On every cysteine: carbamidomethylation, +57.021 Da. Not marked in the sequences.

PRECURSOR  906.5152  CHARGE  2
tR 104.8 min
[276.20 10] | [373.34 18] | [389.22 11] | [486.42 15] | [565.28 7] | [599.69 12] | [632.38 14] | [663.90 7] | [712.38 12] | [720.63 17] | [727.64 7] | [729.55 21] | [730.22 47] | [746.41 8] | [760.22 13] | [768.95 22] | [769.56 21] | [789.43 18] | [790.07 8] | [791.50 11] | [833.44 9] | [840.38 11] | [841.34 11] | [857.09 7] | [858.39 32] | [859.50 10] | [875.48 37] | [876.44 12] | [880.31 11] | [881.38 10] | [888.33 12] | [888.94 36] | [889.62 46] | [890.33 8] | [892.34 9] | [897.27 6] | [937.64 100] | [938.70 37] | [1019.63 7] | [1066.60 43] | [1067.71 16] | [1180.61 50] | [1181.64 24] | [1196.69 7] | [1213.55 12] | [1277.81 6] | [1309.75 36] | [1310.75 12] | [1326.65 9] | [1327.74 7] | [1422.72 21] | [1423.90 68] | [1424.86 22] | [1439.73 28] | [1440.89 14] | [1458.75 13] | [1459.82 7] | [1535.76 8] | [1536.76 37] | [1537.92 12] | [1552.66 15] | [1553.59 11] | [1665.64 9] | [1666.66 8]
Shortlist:
1. FQINENEPLQLIILK - 99%
Modifications: none
Elemental formula: C84H138N20O24
Error: -1.9 ppm
Share of listed intensity explained: 67%
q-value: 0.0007
Stretches of unproven order: F1-Q2, L14-K15
Peaks accounted for:
b2: 276.20
y3: 373.34
b3: 389.22
y4: 486.42
b5: 632.38
y12^2: 712.38
y6: 727.64
b6: 746.41
y13^2: 768.95
y7: 840.38
b7-17: 858.39
b7-17 isotope: 859.50
b7: 875.48
b7 isotope: 876.44
y8: 937.64
y8 isotope: 938.70
y9: 1066.60
y9 isotope: 1067.71
y10: 1180.61
y10 isotope: 1181.64
b10-17: 1196.69
b10: 1213.55
y11: 1309.75
y11 isotope: 1310.75
b11: 1326.65
b11 isotope: 1327.74
b12-17: 1422.72
y12: 1423.90
y12 isotope: 1424.86
b12: 1439.73
b12 isotope: 1440.89
b13-17: 1535.76
y13: 1536.76
y13 isotope: 1537.92
b13: 1552.66
b13 isotope: 1553.59

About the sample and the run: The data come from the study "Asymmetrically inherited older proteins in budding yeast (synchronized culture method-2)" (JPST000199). Sample origin: Saccharomyces cerevisiae. Recorded for this sample: run type: fraction series; material: daughter cells; time: one synchronized cell cycle from virgin G1 cells; fraction: 5. Protease for the digest: trypsin. The data come from LTQ Orbitrap. Low-resolution MS/MS; allow 0.5 m/z on fragment masses.